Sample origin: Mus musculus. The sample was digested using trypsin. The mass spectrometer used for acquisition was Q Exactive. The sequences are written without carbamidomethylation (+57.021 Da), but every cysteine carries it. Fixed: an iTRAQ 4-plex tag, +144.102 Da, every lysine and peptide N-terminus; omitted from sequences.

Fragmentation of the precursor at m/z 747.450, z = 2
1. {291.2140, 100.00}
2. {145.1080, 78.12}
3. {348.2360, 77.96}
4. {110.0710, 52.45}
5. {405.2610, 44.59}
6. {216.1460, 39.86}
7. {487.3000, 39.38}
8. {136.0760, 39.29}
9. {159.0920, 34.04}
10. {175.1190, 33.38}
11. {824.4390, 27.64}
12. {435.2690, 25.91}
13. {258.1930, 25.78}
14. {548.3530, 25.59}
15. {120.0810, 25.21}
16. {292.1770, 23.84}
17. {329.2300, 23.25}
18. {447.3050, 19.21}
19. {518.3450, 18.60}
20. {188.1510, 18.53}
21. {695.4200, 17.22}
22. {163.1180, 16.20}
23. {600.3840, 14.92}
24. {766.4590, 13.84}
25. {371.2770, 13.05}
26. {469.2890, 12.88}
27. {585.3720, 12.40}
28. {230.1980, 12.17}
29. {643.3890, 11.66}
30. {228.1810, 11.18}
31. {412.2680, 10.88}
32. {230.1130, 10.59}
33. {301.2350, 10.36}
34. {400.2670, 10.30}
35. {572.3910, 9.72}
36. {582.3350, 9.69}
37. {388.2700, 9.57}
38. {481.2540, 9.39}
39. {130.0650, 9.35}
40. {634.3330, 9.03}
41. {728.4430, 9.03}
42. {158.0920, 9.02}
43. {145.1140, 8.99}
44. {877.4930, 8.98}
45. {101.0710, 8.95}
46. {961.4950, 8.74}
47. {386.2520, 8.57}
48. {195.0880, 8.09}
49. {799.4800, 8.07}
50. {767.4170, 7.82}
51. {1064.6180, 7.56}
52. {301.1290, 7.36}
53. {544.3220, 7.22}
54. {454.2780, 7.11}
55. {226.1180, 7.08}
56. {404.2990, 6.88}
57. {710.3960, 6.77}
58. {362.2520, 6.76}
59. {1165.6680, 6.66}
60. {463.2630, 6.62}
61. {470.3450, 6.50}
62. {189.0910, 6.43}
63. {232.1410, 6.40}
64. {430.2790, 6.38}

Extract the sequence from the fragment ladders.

The precursor appears at m/z 747.450 with charge 2+; its neutral mass is 1492.885 Da.

Reading from the C-terminal end, the y series starts at water plus a proton (19.018):
y1 291.2140: +272.1962 = K(+144.10)
y2 348.2360: +57.0220 = G
y3 447.3050: +99.0690 = V
y4 548.3530: +101.0480 = T
y5 695.4200: +147.0670 = F
y6 766.4590: +71.0390 = A
y(n) 1064.6180: +298.1590 = an unresolved gap
y(n) 1165.6680: +101.0500 = T
Remainder from the last y ion to MH+: 328.22 = perhaps A + L/I, after taking off the terminal +144.10 (order unknown)

Reading the b ions from the N-terminus, with a proton (1.007) as the start:
b1 216.1460: +215.1387 = A with the terminal +144.10
b2 329.2300: +113.0840 = L/I
b3 430.2790: +101.0490 = T
b4 487.3000: +57.0210 = G
b5 600.3840: +113.0840 = L/I
b6 728.4430: +128.0590 = Q
b7 799.4800: +71.0370 = A

The matched peptide reads AITGIQAFTVGK and has a calculated mass of 1492.886 Da. Note that the steps do not separate L from I.

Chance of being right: 99%
Identified fragments: 291.21: y1, 145.11: tag ion, 348.24: y2, 216.15: b1, 487.30: b4, 548.35: y4, 120.08: Imm-F, 329.23: b2, 447.31: y3, 188.15: a1, 695.42: y5, 600.38: b5, 766.46: y6, 469.29: b4-H2O, 412.27: b3-H2O, 301.24: a2, 572.39: a5, 728.44: b6, 877.49: y7-NH3, 101.07: Imm-Q, 799.48: b7, 1064.62: y9, 1165.67: y10, 430.28: b3